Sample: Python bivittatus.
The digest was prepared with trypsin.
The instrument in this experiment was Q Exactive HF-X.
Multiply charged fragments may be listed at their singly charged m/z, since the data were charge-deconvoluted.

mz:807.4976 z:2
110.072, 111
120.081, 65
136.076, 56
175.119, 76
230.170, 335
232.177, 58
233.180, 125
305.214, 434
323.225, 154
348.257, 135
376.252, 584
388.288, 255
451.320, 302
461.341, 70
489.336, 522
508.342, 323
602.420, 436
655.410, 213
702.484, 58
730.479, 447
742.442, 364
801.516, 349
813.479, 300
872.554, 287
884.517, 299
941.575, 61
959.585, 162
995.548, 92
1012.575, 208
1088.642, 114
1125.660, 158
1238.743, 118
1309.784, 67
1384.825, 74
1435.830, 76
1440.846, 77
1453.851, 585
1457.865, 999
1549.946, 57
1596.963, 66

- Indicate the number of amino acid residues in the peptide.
  10 amino acid residues.

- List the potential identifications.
  [TMTpro]-ALLQAASFGK[TMTpro]
Confidence in the match: 99%

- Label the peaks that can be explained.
  120.081: immonium F, 305.214: cleaved tag, 348.257: a1, 376.252: b1, 451.320: y1, 461.341: a2, 489.336: b2, 508.342: y2, 602.420: b3, 655.410: y3, 702.484: a4, 730.479: b4, 742.442: y4, 801.516: b5, 813.479: y5, 872.554: b6, 884.517: y6, 941.575: b7-H2O, 959.585: b7, 995.548: y7-NH3, 1012.575: y7, 1088.642: b8-H2O, 1125.660: y8, 1238.743: y9